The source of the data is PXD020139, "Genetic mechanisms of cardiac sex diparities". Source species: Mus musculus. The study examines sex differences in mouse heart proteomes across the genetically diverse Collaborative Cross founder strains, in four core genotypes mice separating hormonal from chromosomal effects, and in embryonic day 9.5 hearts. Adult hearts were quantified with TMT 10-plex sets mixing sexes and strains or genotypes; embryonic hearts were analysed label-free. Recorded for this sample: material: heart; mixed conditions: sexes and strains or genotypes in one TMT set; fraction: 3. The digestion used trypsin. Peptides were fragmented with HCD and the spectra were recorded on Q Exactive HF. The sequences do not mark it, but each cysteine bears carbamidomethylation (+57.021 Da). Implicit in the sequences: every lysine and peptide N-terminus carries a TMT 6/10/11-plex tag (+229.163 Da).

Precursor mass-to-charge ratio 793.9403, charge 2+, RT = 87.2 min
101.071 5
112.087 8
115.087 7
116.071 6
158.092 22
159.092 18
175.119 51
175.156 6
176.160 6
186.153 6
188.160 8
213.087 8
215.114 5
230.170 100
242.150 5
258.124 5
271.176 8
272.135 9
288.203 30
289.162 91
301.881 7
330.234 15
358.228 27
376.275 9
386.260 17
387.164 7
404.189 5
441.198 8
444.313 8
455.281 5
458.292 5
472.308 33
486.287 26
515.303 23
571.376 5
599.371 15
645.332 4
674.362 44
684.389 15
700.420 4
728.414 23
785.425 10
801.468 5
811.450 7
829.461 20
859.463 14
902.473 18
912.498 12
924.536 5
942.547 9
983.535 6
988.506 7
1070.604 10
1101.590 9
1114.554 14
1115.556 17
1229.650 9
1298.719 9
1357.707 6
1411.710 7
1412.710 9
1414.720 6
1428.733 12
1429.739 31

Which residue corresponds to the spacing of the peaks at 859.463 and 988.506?
Observed difference: 129.043. Matching residue: glutamate (E). Residue mass: 129.043.

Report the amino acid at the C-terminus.
Arginine, symbol R.

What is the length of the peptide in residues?
The peptide has 12 residues.

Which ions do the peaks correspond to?
175.119 y1 +R | 289.162 y3 +GG | 404.189 y4 +D | 645.332 y6 +QL | 859.463 y8 +TL | 988.506 y9 +E | 1101.590 y10 +L | 1229.650 y11 +Q | 358.228 b1 +Q | 486.287 b2 +Q | 599.371 b3 +L | 728.414 b4 +E | 829.461 b5 +T | 942.547 b6 +L | 1070.604 b7 +Q | 1298.719 b9 +LD | 158.092 y1-NH3 | 215.114 y2-NH3 | 272.135 y3-NH3 | 387.164 y4-NH3 | 811.450 b5-H2O | 924.536 b6-H2O | 330.234 a1 | 458.292 a2 | 571.376 a3 | 700.420 a4 | 801.468 a5 | 785.425 parent-NH3++ | 242.150 internal-QL | 101.071 immonium Q | 112.087 immonium R-NH3 | 230.170 intact tag

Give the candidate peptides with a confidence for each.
{"QQLETLQLDGGR": "confident"}

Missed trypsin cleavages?
Zero missed sites.